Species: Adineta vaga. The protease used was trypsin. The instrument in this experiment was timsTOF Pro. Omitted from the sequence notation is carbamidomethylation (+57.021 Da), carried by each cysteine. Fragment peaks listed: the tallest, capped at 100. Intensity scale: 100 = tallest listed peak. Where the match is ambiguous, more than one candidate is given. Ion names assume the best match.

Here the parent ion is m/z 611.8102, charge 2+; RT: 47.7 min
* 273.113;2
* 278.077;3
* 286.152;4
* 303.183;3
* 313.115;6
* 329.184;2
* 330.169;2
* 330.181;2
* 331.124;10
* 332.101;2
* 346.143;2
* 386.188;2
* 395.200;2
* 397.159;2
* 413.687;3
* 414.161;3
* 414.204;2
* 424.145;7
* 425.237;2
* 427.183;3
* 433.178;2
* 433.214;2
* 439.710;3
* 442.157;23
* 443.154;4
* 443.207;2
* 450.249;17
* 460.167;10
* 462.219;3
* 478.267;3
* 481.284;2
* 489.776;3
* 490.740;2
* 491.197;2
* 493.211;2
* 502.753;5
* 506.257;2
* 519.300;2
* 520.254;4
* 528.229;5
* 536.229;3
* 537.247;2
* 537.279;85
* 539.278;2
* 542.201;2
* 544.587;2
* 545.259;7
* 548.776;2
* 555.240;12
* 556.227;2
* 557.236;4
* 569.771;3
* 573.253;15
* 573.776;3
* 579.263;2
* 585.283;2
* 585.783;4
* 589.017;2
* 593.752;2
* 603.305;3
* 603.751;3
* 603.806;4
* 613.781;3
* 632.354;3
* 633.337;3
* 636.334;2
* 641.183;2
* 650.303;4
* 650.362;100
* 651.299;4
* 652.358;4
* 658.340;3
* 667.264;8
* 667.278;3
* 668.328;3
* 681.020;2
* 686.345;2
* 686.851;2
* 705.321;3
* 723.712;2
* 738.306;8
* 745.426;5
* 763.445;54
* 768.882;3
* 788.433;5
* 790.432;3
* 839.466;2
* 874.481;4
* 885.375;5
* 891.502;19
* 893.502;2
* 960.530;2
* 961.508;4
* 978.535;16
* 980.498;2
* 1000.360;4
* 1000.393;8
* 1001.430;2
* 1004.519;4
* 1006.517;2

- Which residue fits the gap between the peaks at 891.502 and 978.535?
  The gap amounts to 87.033; the matching residue is serine (S) at residue mass 87.032.

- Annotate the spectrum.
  [(303.183, "y(3) +GAR"), (450.249, "y(4) +F"), (537.279, "y(5) +S"), (650.362, "y(6) +I"), (763.445, "y(7) +L"), (891.502, "y(8) +Q"), (978.535, "y(9) +S"), (489.776, "y(9)^2"), (460.167, "b(4)"), (573.253, "b(5) +L"), (686.345, "b(6) +I"), (286.152, "y(3)-NH3"), (433.214, "y(4)-NH3"), (520.254, "y(5)-NH3"), (632.354, "y(6)-H2O"), (633.337, "y(6)-NH3"), (745.426, "y(7)-H2O"), (874.481, "y(8)-NH3"), (960.530, "y(9)-H2O"), (961.508, "y(9)-NH3"), (442.157, "b(4)-H2O"), (555.240, "b(5)-H2O"), (556.227, "b(5)-NH3"), (668.328, "b(6)-H2O"), (545.259, "a(5)"), (658.340, "a(6)"), (603.305, "prec-NH3^2"), (313.115, "internal-DSQ-H2O"), (329.184, "internal-SQL"), (331.124, "internal-DSQ")]

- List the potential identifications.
  - EDSQLISFGAR: 99%

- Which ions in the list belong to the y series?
  y3, y4, y5, y6, y7, y8 and y9.